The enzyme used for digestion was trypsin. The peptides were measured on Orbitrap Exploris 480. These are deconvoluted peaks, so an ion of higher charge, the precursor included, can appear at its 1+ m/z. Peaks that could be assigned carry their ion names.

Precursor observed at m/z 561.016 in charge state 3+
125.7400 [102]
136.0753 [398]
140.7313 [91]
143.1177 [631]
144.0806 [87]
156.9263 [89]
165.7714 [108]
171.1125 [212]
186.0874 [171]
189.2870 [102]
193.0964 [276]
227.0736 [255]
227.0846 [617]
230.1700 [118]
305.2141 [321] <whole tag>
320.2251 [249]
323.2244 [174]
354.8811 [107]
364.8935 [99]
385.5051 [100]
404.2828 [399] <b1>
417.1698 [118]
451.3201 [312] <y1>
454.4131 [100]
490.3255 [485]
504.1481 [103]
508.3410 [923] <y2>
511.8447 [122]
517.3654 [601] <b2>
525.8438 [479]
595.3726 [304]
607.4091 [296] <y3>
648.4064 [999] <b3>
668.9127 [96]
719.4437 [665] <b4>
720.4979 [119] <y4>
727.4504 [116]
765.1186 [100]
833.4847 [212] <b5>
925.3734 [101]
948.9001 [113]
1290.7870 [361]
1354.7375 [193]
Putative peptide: (tmtpro)-VLMANQLVGK(tmtpro)
Est. probability: 0.99
Molecular formula: C63[13C]14H135N15[15N]4O19S | Explained intensity: 42% | Backbone bonds with an ion: 9 of 9 | Measured neutral mass: 1680.026 Da | Order not fixed by the main ion series: none